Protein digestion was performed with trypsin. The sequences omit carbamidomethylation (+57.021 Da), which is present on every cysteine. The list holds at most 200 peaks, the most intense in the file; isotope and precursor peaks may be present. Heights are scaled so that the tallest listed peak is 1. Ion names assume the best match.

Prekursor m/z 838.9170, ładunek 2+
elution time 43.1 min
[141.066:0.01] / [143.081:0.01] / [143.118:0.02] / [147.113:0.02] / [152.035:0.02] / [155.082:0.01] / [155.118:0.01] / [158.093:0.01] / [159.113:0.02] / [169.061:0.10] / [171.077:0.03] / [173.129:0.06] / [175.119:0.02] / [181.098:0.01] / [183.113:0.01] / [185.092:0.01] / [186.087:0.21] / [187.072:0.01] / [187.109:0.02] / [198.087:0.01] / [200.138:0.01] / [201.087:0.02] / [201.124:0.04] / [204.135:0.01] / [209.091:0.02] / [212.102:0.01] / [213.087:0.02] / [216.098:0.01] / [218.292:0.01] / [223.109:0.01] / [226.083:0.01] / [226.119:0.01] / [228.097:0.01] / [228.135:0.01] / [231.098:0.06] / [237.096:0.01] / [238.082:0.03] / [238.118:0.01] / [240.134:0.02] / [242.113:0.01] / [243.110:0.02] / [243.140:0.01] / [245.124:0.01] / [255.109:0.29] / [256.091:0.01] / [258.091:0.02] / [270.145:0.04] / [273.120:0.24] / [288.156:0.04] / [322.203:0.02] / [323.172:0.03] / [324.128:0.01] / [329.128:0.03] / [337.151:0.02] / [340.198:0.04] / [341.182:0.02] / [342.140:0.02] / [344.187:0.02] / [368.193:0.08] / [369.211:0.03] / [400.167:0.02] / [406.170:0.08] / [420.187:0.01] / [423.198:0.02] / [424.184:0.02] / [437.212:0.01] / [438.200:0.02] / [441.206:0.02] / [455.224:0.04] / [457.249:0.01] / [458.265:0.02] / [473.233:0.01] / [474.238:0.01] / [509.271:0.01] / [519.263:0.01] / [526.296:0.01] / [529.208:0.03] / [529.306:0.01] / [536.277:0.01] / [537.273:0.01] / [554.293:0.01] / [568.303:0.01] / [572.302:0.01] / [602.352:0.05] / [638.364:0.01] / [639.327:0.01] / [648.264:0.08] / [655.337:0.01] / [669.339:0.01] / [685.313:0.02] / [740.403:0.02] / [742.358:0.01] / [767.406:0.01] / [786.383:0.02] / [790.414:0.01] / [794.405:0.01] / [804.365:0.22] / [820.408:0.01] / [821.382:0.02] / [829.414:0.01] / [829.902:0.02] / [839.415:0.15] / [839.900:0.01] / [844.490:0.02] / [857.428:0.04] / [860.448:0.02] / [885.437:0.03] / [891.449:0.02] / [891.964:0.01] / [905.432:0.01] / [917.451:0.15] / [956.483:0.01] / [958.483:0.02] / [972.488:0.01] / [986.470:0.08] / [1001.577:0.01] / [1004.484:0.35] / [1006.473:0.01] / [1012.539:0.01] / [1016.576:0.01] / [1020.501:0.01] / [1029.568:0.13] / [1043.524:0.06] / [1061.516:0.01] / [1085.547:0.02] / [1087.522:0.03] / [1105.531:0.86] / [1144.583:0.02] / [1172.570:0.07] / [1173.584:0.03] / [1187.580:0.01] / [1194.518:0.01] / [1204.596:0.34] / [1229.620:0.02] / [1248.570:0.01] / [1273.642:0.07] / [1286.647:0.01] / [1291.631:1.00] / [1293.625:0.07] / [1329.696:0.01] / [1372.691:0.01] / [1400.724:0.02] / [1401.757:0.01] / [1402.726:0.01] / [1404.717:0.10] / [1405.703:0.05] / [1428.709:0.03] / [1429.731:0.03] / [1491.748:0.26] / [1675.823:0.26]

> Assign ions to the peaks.
y6 648.264; y7 804.365; y8 917.451; y9 1004.484; y10 1105.531; y11 1204.596; y12 1291.631; y13 1404.717; y14 1491.748; b2 186.087; b3 273.120; b5 473.233; b6 572.302; b10 1029.568; b12 1286.647; y2-H2O 231.098; y9-H2O 986.470; y10-H2O 1087.522; y11-NH3 1187.580; b2-NH3 169.061; b3-H2O 255.109; b3-NH3 256.091; b4-H2O 368.193; b5-H2O 455.224; b6-H2O 554.293; b7-H2O 655.337; b10-NH3 1012.539; a2 158.093; a3 245.124; a10 1001.577; int. AA 143.081; int. SV-CO 159.113; int. SI-CO 173.129; int. SI-H2O 183.113; int. SV 187.109; int. QS-H2O 198.087; int. AE 201.087; int. SI 201.124; int. QS 216.098; int. PC 258.091; int. SIS-H2O 270.145; int. SIS 288.156; int. PCA 329.128; int. PCAA 400.167; int. PCAAE 529.208

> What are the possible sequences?
GQSISVTSIRPCAAET
P(correct): 99%

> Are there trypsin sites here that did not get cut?
None were missed.

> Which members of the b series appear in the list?
b2, b3, b5, b6, b10 and b12.

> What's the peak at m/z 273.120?
The peak at m/z 273.120 is the ion b3, which here means the first 3 residues (GQS), charge 1+.